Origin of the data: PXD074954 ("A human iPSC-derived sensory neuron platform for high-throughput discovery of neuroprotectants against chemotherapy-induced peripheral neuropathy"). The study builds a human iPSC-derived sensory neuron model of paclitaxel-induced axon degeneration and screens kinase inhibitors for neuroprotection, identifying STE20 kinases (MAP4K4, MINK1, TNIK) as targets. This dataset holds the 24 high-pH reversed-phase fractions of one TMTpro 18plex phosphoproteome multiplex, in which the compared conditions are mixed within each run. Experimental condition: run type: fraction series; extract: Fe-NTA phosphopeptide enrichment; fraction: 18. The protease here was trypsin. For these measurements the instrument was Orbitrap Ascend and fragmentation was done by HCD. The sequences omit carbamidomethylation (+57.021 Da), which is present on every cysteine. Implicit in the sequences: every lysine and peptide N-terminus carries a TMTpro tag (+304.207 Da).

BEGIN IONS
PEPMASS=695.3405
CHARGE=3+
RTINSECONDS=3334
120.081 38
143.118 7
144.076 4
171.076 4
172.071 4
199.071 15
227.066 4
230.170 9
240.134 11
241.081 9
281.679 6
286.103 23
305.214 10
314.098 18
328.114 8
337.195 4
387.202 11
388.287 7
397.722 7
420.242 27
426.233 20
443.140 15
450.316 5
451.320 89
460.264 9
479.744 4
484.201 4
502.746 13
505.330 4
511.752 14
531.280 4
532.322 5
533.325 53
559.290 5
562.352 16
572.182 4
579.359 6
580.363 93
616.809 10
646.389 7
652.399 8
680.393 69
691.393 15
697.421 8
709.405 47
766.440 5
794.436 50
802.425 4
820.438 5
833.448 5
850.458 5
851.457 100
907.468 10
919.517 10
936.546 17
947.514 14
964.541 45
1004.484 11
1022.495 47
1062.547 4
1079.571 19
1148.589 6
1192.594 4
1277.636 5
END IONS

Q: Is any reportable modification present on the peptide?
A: Yes, the following: phosphorylation on S8.

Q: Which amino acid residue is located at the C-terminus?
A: The residue is lysine (K).

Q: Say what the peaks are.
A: 451.320 y1, 580.363 y2, 709.405 y3, 420.242 b1, 533.325 b2, 680.393 b3, 794.436 b4, 851.457 b5, 964.541 b6, 1079.571 b7, 562.352 y2-H2O, 281.679 y2-H2O²⁺, 691.393 y3-H2O, 820.438 y4-H2O, 907.468 y5-H3PO4, 1022.495 y6-H3PO4, 511.752 y6-H3PO4²⁺, 1192.594 y8-H3PO4, 833.448 b5-H2O, 947.514 b6-NH3, 1062.547 b7-NH3, 1148.589 b8-H3PO4, 1277.636 b9-H3PO4, 505.330 a2, 652.399 a3, 766.440 a4, 936.546 a6, 144.076 NG-CO internal, 172.071 NG internal, 120.081 imm F, 305.214 tag ion

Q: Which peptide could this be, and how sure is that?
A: DLFNGLDS(+79.97)EEEK
Reliability: confident
Other possibilities: none in contention

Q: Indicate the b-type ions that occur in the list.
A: b1, b2, b3, b4, b5, b6 and b7.

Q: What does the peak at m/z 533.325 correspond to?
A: Ion: b2. m/z: 533.325. Corresponds to the first 2 residues (DL), charge 1+.

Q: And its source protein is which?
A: LysM and putative peptidoglycan-binding domain-containing protein 1 (LYSMD1, Q96S90), residues 92 to 103.

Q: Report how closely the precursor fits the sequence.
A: Computed m/z 695.3409, giving -0.5 ppm error.